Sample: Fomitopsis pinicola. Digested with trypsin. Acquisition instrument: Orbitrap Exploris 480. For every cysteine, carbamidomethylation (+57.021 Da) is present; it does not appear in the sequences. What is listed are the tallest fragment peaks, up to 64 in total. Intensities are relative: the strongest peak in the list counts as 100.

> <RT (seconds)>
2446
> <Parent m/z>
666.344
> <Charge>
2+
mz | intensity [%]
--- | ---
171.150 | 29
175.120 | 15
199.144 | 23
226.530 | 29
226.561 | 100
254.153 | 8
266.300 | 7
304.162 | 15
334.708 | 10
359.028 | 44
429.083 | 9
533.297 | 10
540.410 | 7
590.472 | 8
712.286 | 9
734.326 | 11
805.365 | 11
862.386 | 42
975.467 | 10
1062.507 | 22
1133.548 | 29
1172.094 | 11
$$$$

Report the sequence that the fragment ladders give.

From precursor m/z 666.344 and charge 2+, the neutral mass comes to 1330.673 Da.

Reading from the C-terminal end, the y series starts at water plus a proton (19.018):
y1 175.120: +156.102 = R
y2 304.162: +129.042 = E
y? 734.326: +430.164 = a gap of unknown composition
y? 805.365: +71.039 = A
y? 862.386: +57.021 = G
y? 975.467: +113.081 = L/I
y? 1062.507: +87.040 = S
y? 1133.548: +71.041 = A
The gap from the last y ion to the whole peptide (MH+) is 198.13, which corresponds to tentatively V + V

Sequence with mass gaps: [198.13]ASLGA[430.164]ER. Each L may be isoleucine.

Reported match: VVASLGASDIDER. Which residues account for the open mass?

- VV: calculated 198.137, observed 198.13
- SDID: calculated 430.170, observed 430.164
Its calculated mass is 1330.673 Da, and the precursor gives 1330.673.

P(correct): 0.99
Fragment matches: [(862.386, "y8"), (1133.548, "y11"), (171.150, "a2"), (199.144, "b2"), (1062.507, "y10"), (304.162, "y2"), (175.120, "y1"), (805.365, "y7"), (734.326, "y6"), (975.467, "y9")]